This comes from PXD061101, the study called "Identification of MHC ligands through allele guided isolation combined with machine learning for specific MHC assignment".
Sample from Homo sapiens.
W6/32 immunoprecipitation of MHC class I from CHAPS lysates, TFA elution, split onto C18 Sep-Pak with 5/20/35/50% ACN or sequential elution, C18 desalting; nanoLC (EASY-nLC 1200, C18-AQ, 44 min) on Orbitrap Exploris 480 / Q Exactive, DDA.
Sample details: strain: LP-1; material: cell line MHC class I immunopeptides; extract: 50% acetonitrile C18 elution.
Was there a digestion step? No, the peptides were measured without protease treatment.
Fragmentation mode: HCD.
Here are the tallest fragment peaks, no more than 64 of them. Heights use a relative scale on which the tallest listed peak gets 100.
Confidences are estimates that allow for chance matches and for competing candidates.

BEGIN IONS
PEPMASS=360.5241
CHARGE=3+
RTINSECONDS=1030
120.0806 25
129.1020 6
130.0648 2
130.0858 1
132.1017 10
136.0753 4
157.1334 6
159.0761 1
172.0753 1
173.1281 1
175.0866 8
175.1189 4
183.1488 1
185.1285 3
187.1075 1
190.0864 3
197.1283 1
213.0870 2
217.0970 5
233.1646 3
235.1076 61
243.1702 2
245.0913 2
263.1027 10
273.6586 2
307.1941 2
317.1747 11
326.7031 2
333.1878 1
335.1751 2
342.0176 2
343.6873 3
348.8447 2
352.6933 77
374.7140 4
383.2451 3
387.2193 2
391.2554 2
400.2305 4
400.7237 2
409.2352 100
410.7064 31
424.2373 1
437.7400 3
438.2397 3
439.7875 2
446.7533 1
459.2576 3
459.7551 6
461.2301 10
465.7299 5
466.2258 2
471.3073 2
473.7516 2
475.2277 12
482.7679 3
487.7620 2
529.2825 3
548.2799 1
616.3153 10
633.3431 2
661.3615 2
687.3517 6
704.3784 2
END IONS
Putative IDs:
- DFIASGRTGR [confident]
Modifications: none; Error: -1.4 ppm; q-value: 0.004; Precursor neutral mass: 1078.550 Da; Order taken from the database: G6-R7, T8-G9
Identified fragments: 120.08 is imm F; 157.13 is int. IA-CO; 159.08 is int. AS; 175.12 is y1; 185.13 is int. IA; 235.11 is a2; 245.09 is b2-H2O; 263.10 is b2; 273.66 is y5²⁺; 317.17 is y6²⁺; 333.19 is y3; 343.69 is y7-H2O²⁺; 352.69 is y7²⁺; 400.23 is y8-H2O²⁺; 400.72 is y8-NH3²⁺; 409.24 is y8²⁺; 482.77 is y9²⁺; 529.28 is y5-NH3; 616.32 is y6-NH3; 633.34 is y6; 687.35 is y7-NH3; 704.38 is y7